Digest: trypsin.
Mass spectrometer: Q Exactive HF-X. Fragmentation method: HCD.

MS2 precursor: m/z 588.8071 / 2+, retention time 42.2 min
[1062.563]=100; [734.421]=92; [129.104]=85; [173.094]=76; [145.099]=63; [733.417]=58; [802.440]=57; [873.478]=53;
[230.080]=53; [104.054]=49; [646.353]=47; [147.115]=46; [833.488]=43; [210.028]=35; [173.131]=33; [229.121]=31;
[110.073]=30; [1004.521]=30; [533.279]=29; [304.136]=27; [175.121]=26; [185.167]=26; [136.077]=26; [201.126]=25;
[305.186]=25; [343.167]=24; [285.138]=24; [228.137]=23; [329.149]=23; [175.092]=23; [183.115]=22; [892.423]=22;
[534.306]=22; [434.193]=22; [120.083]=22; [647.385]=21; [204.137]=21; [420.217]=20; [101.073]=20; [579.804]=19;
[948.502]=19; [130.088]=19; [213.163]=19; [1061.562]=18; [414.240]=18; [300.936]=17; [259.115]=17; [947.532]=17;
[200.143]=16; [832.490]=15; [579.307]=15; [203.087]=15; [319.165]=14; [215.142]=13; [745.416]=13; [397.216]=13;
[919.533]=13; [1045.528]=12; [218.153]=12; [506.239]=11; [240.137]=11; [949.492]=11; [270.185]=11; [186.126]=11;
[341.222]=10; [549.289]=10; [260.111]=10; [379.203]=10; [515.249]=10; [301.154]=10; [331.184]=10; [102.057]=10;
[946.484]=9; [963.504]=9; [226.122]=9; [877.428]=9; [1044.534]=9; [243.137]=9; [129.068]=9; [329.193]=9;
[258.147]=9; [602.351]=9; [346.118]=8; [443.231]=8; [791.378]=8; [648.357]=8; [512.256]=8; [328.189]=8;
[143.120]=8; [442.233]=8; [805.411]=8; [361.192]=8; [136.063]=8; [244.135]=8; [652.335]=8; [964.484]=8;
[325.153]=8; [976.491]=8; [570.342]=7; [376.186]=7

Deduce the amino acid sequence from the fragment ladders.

A neutral mass of 1175.600 Da follows from the precursor at m/z 588.8071 with charge 2+.

y series, C-terminal end first, starting from the mass of water plus a proton (19.018):
y1 147.115: +128.097 = K
y2 204.137: +57.022 = G
y3 319.165: +115.028 = D
y4 434.193: +115.028 = D
y6 646.353: +212.160 = a mass that would fit L/I + V
y7 745.416: +99.063 = V
y8 802.440: +57.024 = G
y9 873.478: +71.038 = A
y10 1004.521: +131.043 = M
Subtract the last y ion from the whole peptide (MH+): 172.09 = a mass that would fit A + T

b series | from N-terminus | start H+ (1.007):
b2 173.094: +172.087 = a mass that would fit A + T
b3 304.136: +131.042 = M

Reading, N- to C-terminus: [172.087]MAGV[212.160]DDGK (unresolved stretches are given as masses).

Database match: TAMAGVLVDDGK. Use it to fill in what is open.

172.087 Da is TA, whose residues add up to 172.085.
212.160 Da is LV, whose residues add up to 212.152.
The whole peptide comes to 1175.586 Da, against 1175.600 measured.

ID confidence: secure
Matched peaks: 104.054 immonium M, 129.104 y1-H2O, 130.088 y1-NH3, 145.099 a2, 147.115 y1, 173.094 b2, 186.126 y2-H2O, 204.137 y2, 228.137 internal AGV, 260.111 internal MAG, 270.185 internal GVL, 301.154 y3-H2O, 304.136 b3, 319.165 y3, 328.189 internal LVD, 341.222 internal AGVL, 434.193 y4, 515.249 y5-H2O, 579.804 precursor-H2O²⁺, 646.353 y6, 745.416 y7, 802.440 y8, 873.478 y9, 1004.521 y10